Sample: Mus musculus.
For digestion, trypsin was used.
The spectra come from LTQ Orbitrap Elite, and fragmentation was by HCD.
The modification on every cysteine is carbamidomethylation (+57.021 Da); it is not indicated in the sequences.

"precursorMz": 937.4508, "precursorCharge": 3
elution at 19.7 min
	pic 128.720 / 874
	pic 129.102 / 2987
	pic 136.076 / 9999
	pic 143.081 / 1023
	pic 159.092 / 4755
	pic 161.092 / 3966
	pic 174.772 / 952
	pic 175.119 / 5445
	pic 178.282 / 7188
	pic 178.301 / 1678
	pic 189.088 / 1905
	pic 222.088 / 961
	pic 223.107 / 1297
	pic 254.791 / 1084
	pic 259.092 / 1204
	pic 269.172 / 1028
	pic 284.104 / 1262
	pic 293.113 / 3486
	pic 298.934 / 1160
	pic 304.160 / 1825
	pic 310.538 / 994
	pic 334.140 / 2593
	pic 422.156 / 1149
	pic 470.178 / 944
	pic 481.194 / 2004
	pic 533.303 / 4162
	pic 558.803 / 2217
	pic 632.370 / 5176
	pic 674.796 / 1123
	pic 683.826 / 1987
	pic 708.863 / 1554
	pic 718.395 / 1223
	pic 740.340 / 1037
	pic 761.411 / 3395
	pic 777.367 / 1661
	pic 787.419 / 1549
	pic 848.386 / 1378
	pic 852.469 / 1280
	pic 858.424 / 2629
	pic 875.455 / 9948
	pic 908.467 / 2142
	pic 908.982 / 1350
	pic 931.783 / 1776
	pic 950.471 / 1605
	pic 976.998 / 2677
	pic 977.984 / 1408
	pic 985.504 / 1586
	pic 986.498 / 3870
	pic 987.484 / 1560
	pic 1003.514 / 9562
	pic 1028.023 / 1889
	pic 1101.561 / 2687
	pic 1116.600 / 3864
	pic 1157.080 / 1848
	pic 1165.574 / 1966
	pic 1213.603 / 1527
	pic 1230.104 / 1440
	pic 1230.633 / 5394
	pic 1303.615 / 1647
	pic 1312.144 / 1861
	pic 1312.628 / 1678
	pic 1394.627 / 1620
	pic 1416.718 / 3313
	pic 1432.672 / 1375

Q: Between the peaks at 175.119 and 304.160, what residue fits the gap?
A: The spacing comes out at 129.041. That corresponds to glutamate (E), residue mass 129.043.

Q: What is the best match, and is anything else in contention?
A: TSYEEFTHKDGVWNLQNEVTKER, confident

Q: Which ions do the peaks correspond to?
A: imm(Y) at 136.08, imm(W) at 159.09, a2 at 161.09, y1 at 175.12, b2 at 189.09, int EE at 259.09, int YE at 293.11, y2 at 304.16, b3-18 at 334.14, int YEE at 422.16, b4 at 481.19, y4 at 533.30, y9^2 at 558.80, y5 at 632.37, y11^2 at 708.86, y6 at 761.41, y7-17 at 858.42, y7 at 875.46, y15^2 at 908.47, p-17^3 at 931.78, y16^2 at 977.00, y8-18 at 985.50, y8-17 at 986.50, y8 at 1003.51, y9 at 1116.60, y19^2 at 1165.57, y10-17 at 1213.60, y20^2 at 1230.10, y10 at 1230.63, b12 at 1394.63, y11 at 1416.72

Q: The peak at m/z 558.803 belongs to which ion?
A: Identity of m/z 558.803: y9^2 - the last 9 residues (LQNEVTKER), charge 2+.

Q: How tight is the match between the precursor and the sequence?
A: Computed m/z 937.4509, giving -0.1 ppm error.